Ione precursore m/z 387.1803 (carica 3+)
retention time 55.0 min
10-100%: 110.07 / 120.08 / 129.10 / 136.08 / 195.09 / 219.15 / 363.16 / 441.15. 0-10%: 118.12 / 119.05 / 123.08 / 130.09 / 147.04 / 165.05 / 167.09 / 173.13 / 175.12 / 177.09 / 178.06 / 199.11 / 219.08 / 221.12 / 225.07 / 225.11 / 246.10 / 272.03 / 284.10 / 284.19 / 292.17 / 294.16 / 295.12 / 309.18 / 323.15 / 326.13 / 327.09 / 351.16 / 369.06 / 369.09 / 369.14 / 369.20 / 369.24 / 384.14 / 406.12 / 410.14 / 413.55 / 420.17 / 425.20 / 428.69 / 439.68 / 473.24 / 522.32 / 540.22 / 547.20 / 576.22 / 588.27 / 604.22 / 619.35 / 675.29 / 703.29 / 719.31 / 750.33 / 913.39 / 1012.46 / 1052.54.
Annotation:
y3	473.24
y4	588.27
y5	719.31
y6(2+)	428.69
y7	913.39
y8	1012.46
b4(2+)	221.12
y2-H2O	292.17
y6-NH3(2+)	420.17
a2	219.15
internal GH-CO	167.09
internal GH	195.09
internal VGH	294.16
internal GHM	326.13
internal HMD	384.14
internal MDY	410.14
internal VGHM	425.20
internal GHMD	441.15
internal HMDY	547.20
Imm-H	110.07
Imm-F	120.08
Imm-Y	136.08
Best candidate: FVGHMDYKY [0.99]
Modified residues: none | Formula: C55H74N12O14S | Bond coverage: 6 of 8 | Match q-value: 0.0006 | Protein match: GTP-binding protein 4 (GTPBP4, Q9BZE4) | Residues: 206-214 | Protein's organism: Homo sapiens | Stretches of unproven order: Y7-Y9

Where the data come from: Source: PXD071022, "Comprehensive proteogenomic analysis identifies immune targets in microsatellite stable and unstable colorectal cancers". Species: Homo sapiens. The sample: material: primary tumor tissue (colon); clinical group: gastrointestinal stromal tumor; extract: HLA class I peptides (W6/32 immunoprecipitation). Digestion protocol: none (no protease). Analysis was carried out on Orbitrap Ascend.